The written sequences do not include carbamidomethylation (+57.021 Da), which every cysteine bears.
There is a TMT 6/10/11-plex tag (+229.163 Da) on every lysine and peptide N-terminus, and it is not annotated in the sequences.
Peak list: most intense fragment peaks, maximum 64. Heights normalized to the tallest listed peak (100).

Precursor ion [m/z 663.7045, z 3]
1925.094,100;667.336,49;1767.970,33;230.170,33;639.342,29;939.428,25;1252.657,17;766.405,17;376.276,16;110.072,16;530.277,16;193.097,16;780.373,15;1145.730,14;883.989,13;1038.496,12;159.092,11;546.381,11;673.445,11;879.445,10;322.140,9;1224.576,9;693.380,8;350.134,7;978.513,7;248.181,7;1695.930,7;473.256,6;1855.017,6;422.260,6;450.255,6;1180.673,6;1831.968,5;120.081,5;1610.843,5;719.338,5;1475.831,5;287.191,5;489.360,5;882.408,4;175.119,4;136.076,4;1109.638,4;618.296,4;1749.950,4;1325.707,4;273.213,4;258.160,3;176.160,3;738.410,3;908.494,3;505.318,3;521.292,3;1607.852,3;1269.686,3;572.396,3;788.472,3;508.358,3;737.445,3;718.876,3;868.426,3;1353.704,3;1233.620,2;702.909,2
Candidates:
1) GYAGSDKDTM[Oxidation]LK (prob. 0.90)
Mods: oxidation on M10
Precursor mass error: +3.0 ppm
Share of listed intensity explained: 22%
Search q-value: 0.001
Measured neutral mass: 1988.092 Da
Order taken from the database: G4-D6, K7-D8
Peak assignments: 136.076 imm. Y; 230.170 tag ion; 287.191 b1; 376.276 y1; 422.260 a2; 450.255 b2; 489.360 y2; 521.292 b3; 572.396 y3-64; 673.445 y4-64; 737.445 y4; 780.373 b6; 788.472 y5-64; 1145.730 y6-64; 1252.657 b8; 1325.707 a9; 1353.704 b9

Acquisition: The sample was prepared from Staphylococcus aureus. The sample: tmt mix: ticagrelor doses and temperatures (2D thermal proteome profiling). The protein sample was treated with trypsin for digestion. Instrument = Q Exactive.